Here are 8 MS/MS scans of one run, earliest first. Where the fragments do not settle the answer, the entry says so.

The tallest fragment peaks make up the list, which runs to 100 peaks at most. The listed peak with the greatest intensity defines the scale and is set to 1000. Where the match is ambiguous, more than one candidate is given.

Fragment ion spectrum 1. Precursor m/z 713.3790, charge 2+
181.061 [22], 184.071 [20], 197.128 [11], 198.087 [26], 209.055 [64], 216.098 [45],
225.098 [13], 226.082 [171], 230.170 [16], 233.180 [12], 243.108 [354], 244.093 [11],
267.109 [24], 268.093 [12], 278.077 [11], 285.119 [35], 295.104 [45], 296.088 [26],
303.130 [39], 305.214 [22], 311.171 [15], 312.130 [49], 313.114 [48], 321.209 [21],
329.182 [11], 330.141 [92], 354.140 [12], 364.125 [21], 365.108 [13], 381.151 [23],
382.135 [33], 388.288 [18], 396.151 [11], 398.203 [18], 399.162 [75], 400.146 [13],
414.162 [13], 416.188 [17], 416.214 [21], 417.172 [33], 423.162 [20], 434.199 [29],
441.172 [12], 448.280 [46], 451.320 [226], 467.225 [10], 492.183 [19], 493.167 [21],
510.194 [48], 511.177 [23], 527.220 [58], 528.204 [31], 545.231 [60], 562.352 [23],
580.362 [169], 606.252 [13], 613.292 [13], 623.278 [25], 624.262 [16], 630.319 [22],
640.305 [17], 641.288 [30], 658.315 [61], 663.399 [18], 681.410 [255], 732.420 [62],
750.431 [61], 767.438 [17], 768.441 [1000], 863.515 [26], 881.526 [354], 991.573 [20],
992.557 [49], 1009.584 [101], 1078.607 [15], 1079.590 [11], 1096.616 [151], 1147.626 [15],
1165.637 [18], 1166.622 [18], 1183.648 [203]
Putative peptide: NQSSQISTEK[+304.2071]
Certainty: 99%
Order taken from the database: N1-Q2
Fragment ions: 768.44 y4; 881.53 y5; 243.11 b2; 681.41 y3; 451.32 y1; 1183.65 y8; 226.08 b2-17; 580.36 y2; 1096.62 y7; 1009.58 y6; 330.14 b3; 399.16 b4-18; 750.43 y4-18; 658.32 b6; 545.23 b5; 527.22 b5-18; 312.13 b3-18; 992.56 y6-17; 313.11 b3-17; 216.10 int QS; 303.13 int QSS; 285.12 int QSS-18; 417.17 b4; 528.20 b5-17; 641.29 b6-17; 863.52 y5-18; 198.09 int QS-18; 562.35 y2-18; 305.21 cleaved tag; 630.32 a6; 416.21 int SSQI; 991.57 y6-18; 663.40 y3-18; 1165.64 y8-18; 1166.62 y8-17; 640.31 b6-18; 311.17 int SQI-18; 1078.61 y7-18; 225.10 b2-18; 400.15 b4-17; 1079.59 y7-17; 329.18 int SQI

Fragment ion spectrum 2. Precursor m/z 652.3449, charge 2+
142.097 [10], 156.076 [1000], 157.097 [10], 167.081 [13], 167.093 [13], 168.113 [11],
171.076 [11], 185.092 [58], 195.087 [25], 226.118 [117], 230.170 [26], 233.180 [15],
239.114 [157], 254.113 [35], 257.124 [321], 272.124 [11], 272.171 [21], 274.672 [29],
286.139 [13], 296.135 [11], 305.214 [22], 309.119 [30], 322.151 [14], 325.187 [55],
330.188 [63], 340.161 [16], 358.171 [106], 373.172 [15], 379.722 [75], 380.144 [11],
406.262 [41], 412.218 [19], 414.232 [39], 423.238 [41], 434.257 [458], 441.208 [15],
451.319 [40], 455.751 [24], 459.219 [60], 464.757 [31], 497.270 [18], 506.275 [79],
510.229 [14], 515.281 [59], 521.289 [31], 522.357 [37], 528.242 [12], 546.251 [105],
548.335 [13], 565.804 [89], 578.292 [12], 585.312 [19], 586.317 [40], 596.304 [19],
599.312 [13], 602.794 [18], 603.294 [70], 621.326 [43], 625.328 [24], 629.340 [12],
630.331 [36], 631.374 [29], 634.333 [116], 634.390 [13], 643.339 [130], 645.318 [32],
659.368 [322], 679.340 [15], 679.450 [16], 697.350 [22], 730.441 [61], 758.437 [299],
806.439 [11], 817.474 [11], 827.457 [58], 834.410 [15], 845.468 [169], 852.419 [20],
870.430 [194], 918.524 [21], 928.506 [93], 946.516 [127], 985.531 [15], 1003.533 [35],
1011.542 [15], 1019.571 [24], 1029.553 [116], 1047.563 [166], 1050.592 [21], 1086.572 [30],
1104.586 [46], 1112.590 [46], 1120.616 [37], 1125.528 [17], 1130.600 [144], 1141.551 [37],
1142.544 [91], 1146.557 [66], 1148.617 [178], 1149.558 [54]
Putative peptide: [+304.2071]-EPQVSTTTH
Certainty: 99%
Termini: one end was not made by the enzyme
Order taken from the database: P2-Q3
Fragment ions: 156.08 y1; 434.26 b1; 659.37 b3; 257.12 y2; 758.44 b4; 870.43 y8; 1148.62 b8; 845.47 b5; 1047.56 b7; 239.11 y2-18; 1130.60 b8-18; 643.34 precursor-18^2+; 946.52 b6; 226.12 int PQ; 1029.55 b7-18; 358.17 y3; 546.25 y5; 928.51 b6-18; 730.44 a4; 459.22 y4; 827.46 b5-18; 325.19 int PQV; 406.26 a1; 1120.62 a8; 645.32 y6; 631.37 a3; 1019.57 a7; 305.21 cleaved tag; 918.52 a6; 852.42 y8-18; 412.22 int PQVS; 340.16 y3-18; 441.21 y4-18; 528.24 y5-18; 817.47 a5

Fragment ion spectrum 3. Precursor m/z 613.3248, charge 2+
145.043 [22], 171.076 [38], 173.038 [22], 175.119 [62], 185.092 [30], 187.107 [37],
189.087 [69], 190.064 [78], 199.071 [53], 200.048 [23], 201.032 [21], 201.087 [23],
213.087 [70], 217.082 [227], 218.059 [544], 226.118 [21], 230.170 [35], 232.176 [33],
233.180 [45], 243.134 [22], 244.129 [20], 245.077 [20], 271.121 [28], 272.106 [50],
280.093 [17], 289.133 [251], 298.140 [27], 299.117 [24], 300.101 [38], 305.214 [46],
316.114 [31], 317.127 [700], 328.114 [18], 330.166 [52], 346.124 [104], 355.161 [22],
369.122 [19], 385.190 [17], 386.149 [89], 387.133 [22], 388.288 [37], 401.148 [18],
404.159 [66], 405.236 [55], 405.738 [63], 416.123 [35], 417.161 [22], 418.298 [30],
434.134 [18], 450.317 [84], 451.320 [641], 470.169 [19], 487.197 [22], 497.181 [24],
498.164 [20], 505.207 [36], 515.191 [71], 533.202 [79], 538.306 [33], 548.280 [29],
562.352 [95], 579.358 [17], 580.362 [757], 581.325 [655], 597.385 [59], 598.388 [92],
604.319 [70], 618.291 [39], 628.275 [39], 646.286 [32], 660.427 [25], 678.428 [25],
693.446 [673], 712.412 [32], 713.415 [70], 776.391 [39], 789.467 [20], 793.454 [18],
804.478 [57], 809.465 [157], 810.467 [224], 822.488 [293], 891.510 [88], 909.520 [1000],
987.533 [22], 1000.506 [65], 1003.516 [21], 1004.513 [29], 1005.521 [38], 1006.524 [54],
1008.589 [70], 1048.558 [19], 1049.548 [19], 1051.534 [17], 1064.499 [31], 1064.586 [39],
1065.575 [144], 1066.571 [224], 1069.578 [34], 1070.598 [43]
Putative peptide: C[+57.0215]GVSELEK[+304.2071]
Certainty: 99%
Order taken from the database: C1-G2
Fragment ions: 909.52 y5; 580.36 y2; 317.13 b3; 693.45 y3; 451.32 y1; 218.06 b2; 822.49 y4; 289.13 a3; 217.08 int SE; 562.35 y2-18; 386.15 b4-18; 891.51 y5-18; 533.20 b5; 190.06 a2; 515.19 b5-18; 1008.59 y6; 604.32 precursor-18^2+; 189.09 int SE-28; 404.16 b4; 804.48 y4-18; 199.07 int SE-18; 330.17 int SEL; 305.21 cleaved tag; 628.28 b6-18; 618.29 a6; 187.11 int VS; 505.21 a5; 646.29 b6; 299.12 b3-18; 200.05 b2-18; 243.13 int EL; 226.12 int GVS-18; 244.13 int GVS

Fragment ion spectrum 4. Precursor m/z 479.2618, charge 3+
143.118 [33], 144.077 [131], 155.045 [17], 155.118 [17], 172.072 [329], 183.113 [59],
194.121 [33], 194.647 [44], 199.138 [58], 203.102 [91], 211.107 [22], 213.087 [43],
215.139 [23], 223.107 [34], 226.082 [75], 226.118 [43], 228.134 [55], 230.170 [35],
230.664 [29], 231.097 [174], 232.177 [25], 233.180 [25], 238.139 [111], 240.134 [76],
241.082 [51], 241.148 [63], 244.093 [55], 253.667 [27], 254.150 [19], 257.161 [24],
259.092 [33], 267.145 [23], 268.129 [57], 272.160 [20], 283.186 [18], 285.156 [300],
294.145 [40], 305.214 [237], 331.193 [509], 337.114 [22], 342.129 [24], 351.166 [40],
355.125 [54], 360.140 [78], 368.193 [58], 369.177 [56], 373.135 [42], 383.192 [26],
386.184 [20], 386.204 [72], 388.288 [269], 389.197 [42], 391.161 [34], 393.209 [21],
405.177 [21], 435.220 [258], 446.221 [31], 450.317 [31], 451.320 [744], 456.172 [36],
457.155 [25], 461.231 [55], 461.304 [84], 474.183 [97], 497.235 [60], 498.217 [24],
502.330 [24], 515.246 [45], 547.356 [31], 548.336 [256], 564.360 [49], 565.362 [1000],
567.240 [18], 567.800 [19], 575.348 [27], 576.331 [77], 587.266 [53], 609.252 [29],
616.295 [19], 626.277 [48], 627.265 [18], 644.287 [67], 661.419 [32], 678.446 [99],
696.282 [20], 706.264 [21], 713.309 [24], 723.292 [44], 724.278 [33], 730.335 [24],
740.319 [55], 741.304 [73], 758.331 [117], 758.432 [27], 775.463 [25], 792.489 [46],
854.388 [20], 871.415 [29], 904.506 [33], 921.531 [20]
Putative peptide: NGITEENLNK[+304.2071]
Certainty: 99%
Order taken from the database: N1-G2
Fragment ions: 565.36 y2; 451.32 y1; 172.07 b2; 285.16 b3; 548.34 y2-17; 305.21 cleaved tag; 231.10 int TE; 144.08 a2; 758.33 b7; 678.45 y3; 474.18 int TEEN; 203.10 int TE-28; 360.14 int TEE; 226.08 int EN-18; 741.30 b7-17; 386.20 b4; 644.29 b6; 497.24 b5-18; 368.19 b4-18; 268.13 b3-17; 369.18 b4-17; 244.09 int EN; 228.13 int NL; 740.32 b7-18; 355.13 int EEN-18; 241.08 int EE-18; 626.28 b6-18; 792.49 y4; 515.25 b5; 213.09 int TE-18; 373.14 int EEN; 259.09 int EE; 904.51 y5-17; 661.42 y3-17; 547.36 y2-18; 871.42 b8; 775.46 y4-17; 730.34 a7; 342.13 int TEE-18; 498.22 b5-17; 257.16 a3; 215.14 int IT; 267.15 b3-18; 272.16 int GIT; 854.39 b8-17; 921.53 y5; 567.80 y7-17^2+; 254.15 int GIT-18; 616.30 a6; 283.19 y2^2+; 627.27 b6-17; 155.05 b2-17

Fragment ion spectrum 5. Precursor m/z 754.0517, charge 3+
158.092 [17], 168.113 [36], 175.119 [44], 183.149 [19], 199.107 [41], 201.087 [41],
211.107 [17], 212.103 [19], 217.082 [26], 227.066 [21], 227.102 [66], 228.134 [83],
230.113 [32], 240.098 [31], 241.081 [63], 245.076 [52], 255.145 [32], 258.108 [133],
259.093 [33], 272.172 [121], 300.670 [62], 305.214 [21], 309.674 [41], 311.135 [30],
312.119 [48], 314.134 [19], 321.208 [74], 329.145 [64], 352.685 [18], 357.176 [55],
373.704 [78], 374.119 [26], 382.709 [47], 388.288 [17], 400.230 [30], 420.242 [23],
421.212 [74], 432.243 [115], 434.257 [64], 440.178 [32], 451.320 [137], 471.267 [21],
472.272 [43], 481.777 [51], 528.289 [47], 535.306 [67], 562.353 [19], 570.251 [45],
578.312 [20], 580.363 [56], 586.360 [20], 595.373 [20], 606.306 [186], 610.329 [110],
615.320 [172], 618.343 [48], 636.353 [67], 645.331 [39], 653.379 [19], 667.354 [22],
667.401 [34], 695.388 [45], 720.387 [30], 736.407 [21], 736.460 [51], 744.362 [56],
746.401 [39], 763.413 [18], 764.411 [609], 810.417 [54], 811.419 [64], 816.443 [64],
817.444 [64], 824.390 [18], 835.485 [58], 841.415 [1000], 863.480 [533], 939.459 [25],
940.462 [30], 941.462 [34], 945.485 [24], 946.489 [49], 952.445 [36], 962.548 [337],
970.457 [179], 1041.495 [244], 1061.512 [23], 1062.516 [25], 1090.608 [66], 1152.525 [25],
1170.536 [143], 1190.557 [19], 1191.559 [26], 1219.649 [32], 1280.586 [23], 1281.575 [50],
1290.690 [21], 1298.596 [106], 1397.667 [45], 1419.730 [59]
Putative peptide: [+304.2071]-ETTQVVQEAEPESGAQPR
Certainty: 99%
Order taken from the database: none
Fragment ions: 841.42 y8; 764.41 b4; 863.48 b5; 962.55 b6; 1041.50 y10; 970.46 y9; 615.32 y6; 1170.54 y11; 258.11 int QE; 272.17 y2; 1298.60 y12; 228.13 int QV; 421.21 y8^2+; 636.35 b3; 535.31 b2; 227.10 int EP; 1090.61 b7; 434.26 b1; 329.15 int QEA; 1419.73 b10; 835.49 a5; 744.36 y7; 357.18 int VQE; 1281.58 y12-17; 618.34 b3-18; 528.29 y5; 1397.67 y13; 570.25 int PESGAQ; 175.12 y1; 199.11 int EP-28; 201.09 int EA; 746.40 b4-18; 952.45 y9-18; 255.15 y2-17; 230.11 int TQ; 1219.65 b8; 240.10 int QE-18; 400.23 y3; 311.14 int QEA-18; 217.08 int ES; 1152.53 y11-18; 1280.59 y12-18; 305.21 cleaved tag; 1290.69 b9; 471.27 y4; 314.13 int PES; 212.10 int TQ-18; 824.39 y8-17; 158.09 y1-17

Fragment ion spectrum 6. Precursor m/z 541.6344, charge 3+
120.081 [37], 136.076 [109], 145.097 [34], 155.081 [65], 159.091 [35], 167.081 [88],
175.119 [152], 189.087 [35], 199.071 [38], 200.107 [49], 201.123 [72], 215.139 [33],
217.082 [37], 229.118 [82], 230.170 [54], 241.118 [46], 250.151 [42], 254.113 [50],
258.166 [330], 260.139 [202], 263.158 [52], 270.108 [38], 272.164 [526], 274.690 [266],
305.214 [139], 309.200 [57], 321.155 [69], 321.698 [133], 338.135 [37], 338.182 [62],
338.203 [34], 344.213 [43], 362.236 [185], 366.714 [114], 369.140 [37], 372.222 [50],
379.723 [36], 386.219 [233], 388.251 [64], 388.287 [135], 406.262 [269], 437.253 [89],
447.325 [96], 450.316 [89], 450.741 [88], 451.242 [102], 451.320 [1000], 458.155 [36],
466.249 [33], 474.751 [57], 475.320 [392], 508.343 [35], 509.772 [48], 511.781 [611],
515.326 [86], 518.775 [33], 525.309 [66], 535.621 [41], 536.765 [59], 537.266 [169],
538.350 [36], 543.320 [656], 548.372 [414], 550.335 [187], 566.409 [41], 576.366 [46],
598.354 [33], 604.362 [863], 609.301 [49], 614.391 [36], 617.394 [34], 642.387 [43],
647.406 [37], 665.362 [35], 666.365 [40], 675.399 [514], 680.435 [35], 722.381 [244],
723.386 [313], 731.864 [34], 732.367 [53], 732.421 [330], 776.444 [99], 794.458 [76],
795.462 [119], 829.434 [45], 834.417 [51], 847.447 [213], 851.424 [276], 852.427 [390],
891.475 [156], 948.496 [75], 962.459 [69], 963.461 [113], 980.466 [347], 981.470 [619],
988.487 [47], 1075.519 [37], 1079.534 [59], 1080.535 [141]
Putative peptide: [+304.2071]-GLEATDDS[-18.0106]PK[+304.2071]
Certainty: 65%
Competing matches: [+304.2071]-GLEATDD[-18.0106]SPK[+304.2071] - 25%
Localization is not certain.
Fragment ions under the best match: 451.32 y1; 604.36 b3; 675.40 b4; 548.37 y2; 475.32 b2; 732.42 y4; 274.69 y2^2+; 847.45 y5; 362.24 b1; 891.48 b6; 305.21 cleaved tag; 366.71 y4^2+; 776.44 b5; 447.33 a2; 948.50 y6; 309.20 y3^2+; 474.75 y6^2+; 988.49 b7-18; 576.37 a3; 829.43 y5-18; 1075.52 b8; 647.41 a4; 617.39 y3

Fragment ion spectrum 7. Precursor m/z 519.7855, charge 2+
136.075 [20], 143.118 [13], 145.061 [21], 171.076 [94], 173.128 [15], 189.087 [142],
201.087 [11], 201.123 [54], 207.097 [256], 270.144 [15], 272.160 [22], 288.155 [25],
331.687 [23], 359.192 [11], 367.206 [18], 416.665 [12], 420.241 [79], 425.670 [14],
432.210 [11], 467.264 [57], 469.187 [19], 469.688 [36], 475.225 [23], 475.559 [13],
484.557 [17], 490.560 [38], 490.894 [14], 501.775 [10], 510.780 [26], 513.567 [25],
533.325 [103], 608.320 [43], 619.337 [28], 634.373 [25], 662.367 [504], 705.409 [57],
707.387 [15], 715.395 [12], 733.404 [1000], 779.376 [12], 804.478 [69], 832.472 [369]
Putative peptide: [+304.2071]-DLEAVTS
Certainty: 98%
Termini: one end was not made by the enzyme
Order taken from the database: T6-S7
Fragment ions: 733.40 b4; 662.37 b3; 832.47 b5; 207.10 y2; 189.09 y2-18; 533.33 b2; 420.24 b1; 804.48 a5; 705.41 a4; 201.12 int VT; 510.78 precursor-18^2+; 634.37 a3; 288.16 y3-18; 272.16 int AVT; 173.13 int VT-28; 715.40 b4-18; 201.09 int EA; 359.19 y4-18

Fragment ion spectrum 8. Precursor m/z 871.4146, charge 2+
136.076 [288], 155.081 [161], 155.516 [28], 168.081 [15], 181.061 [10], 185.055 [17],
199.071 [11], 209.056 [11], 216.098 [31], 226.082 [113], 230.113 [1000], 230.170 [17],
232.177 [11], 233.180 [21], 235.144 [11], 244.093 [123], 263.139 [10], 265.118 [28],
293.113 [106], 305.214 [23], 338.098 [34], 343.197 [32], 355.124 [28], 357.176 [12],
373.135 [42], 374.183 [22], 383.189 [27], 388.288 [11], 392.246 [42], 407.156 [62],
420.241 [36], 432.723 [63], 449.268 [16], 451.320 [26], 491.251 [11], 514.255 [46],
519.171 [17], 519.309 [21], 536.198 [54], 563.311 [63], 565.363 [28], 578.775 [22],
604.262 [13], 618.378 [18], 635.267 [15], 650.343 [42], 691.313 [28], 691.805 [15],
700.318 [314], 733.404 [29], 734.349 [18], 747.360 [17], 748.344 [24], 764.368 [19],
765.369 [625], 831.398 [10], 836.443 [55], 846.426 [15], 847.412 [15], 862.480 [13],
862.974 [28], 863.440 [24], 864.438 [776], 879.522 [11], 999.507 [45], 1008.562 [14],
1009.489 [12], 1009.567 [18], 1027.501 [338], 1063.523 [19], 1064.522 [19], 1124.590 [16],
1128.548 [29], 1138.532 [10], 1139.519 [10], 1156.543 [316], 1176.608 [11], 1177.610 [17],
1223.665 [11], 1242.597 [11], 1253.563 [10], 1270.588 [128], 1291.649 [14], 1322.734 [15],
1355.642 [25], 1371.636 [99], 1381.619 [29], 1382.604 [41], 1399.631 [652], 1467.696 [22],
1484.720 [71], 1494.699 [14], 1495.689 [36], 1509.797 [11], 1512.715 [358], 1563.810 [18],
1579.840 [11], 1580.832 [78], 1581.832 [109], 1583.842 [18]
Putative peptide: [+304.2071]-SGNSDVYENEIPGG
Certainty: 99%
Termini: one end was not made by the enzyme
Order taken from the database: P12-G14
Fragment ions: 230.11 y3; 864.44 b6; 1399.63 b10; 765.37 b5; 1512.72 b11; 1027.50 b7; 1156.54 b8; 136.08 Y immonium; 155.08 int PG; 1270.59 b9; 244.09 int EN; 226.08 int EN-18; 293.11 int YE; 1371.64 a10; 1484.72 a11; 563.31 b3; 407.16 int YEN; 836.44 a6; 536.20 int YENE; 999.51 a7; 650.34 b4; 373.14 int ENE; 392.25 b1; 1382.60 b10-17; 1495.69 b11-17; 343.20 y4; 216.10 int EN-28; 1128.55 a8; 1381.62 b10-18; 265.12 int YE-28; 355.12 int ENE-18; 748.34 b5-17; 305.21 cleaved tag; 747.36 b5-18; 449.27 b2; 846.43 b6-18; 847.41 b6-17; 1494.70 b11-18; 357.18 int NEI; 1009.49 b7-18; 1242.60 a9; 235.14 int VY-28; 263.14 int VY; 1253.56 b9-17; 1138.53 b8-18; 1139.52 b8-17

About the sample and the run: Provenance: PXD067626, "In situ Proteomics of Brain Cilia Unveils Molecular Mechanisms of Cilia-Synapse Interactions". Sample organism: Mus musculus. Proteolysis: trypsin. The method of fragmentation was HCD.